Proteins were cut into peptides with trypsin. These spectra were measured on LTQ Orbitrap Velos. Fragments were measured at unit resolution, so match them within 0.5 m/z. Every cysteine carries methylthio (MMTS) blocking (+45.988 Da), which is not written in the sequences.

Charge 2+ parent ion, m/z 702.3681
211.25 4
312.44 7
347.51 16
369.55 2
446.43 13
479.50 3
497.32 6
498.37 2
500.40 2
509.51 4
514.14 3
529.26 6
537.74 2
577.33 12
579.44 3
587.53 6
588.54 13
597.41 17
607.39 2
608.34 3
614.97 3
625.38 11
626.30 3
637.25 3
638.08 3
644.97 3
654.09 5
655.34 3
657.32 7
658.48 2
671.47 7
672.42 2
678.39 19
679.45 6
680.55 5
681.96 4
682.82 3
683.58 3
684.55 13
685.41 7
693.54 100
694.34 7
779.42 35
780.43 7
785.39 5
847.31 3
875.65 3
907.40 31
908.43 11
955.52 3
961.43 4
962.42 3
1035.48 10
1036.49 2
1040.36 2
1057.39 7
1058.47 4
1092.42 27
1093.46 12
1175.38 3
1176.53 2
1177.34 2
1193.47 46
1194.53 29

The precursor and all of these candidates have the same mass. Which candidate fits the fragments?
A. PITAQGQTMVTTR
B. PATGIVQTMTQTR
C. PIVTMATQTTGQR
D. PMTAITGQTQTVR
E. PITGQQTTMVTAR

Candidate E. Count the b and y ions that match: 7 for A, 2 for B, 5 for C, 7 for D and 17 for E.

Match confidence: high, 99%
Peak annotations: 211.25 (b2), 347.51 (y3), 446.43 (y4), 497.32 (b5), 498.37 (b5 iso1), 577.33 (y5), 588.54 (y11-H2O++), 597.41 (y11++ or a6), 607.39 (b6-H2O), 608.34 (b6-NH3), 625.38 (b6), 626.30 (b6 iso1), 678.39 (y6), 679.45 (y6 iso1), 693.54 (parent-H2O++), 779.42 (y7), 780.43 (y7 iso1), 907.40 (y8), 908.43 (y8 iso1), 1035.48 (y9), 1036.49 (y9 iso1), 1092.42 (y10), 1093.46 (y10 iso1), 1193.47 (y11), 1194.53 (y11 iso1)